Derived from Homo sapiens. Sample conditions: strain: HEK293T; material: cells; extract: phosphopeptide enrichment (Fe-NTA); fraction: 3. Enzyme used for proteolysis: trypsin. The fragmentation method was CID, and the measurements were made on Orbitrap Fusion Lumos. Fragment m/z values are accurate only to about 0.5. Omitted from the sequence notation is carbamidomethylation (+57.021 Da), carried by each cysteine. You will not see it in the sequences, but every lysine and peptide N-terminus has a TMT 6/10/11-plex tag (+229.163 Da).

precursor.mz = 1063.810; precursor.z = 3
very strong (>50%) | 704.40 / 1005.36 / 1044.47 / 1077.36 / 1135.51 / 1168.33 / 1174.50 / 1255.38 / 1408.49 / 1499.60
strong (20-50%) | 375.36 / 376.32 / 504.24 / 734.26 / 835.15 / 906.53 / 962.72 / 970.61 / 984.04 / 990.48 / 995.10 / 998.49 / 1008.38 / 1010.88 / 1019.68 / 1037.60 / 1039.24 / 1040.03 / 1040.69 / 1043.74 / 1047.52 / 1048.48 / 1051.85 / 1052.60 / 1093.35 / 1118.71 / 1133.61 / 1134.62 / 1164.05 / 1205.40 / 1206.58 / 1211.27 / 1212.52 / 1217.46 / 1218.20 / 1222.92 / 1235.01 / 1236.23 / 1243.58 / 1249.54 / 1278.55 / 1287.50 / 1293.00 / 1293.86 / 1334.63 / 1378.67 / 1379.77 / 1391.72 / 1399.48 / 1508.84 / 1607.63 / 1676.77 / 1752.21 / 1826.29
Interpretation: DLFETGLEDENNS[Phospho]PLEDEESLESIR (0.99)
Mods: phosphorylation on S13; Formula: C128[13C]4H207N31[15N]O57P; Calculated mass: 3188.4125 Da; Explained intensity: 32%; Backbone bonds with an ion: 11 of 24; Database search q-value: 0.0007; From protein: Claspin (CLSPN, Q9HAW4)
Interpreted peaks: y_3 at 375.36 | y_4 at 504.24 | y_6 at 704.40 | b_4 at 734.26 | y_15^2 at 906.53 | y_16^2 at 970.61 | b_7 at 1005.36 | y_17-18^2 or y_17-17^2 at 1019.68 | y_9 at 1077.36 | y_18^2 at 1093.35 | b_8 at 1134.62 | b_19-18^2 or b_19-17^2 at 1235.01 | b_19^2 at 1243.58 | b_9 at 1249.54 | b_20^2 at 1287.50 | y_22^2 at 1293.00 | b_21-18^2 at 1334.63 | b_10 at 1378.67 | b_10 iso1 at 1379.77 | b_22^2 at 1408.49